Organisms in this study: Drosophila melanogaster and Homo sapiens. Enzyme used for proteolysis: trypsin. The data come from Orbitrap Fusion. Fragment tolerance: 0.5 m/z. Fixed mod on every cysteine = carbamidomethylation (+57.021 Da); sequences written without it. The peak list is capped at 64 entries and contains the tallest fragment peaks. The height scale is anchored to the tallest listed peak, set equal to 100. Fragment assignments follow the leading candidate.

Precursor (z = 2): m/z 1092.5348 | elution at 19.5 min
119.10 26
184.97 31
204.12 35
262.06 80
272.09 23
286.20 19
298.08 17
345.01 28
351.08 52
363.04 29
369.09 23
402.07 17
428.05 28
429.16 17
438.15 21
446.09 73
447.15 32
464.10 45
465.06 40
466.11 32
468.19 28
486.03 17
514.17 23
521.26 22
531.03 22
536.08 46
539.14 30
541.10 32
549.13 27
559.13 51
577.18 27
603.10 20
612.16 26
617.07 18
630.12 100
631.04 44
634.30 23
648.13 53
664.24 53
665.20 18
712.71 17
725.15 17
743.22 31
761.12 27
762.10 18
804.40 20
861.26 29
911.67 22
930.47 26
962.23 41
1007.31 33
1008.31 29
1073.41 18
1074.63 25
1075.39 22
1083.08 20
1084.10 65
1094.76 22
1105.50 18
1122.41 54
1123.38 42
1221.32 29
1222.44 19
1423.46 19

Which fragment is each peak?
204.12 is y2 | 351.08 is y3 | 536.08 is y5 | 664.24 is y6 | 1007.31 is y9 | 1122.41 is y10 | 1221.32 is y11 | 1423.46 is y13 | 804.40 is y15++ | 911.67 is y17++ | 962.23 is y18++ | 262.06 is b2 | 363.04 is b3 | 464.10 is b4 | 577.18 is b5 | 648.13 is b6 | 761.12 is b7 | 345.01 is b3-H2O | 446.09 is b4-H2O | 559.13 is b5-H2O | 630.12 is b6-H2O | 743.22 is b7-H2O | 549.13 is a5 | 631.04 is b6-H2O iso1 | 665.20 is y6 iso1 | 1123.38 is y10 iso1 | 1222.44 is y11 iso1

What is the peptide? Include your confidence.
TCTTLALTTVDNNDKANFGK - firm

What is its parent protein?
Large ribosomal subunit protein eL8 (RpL7A, P46223, Drosophila melanogaster), residues 203 to 222.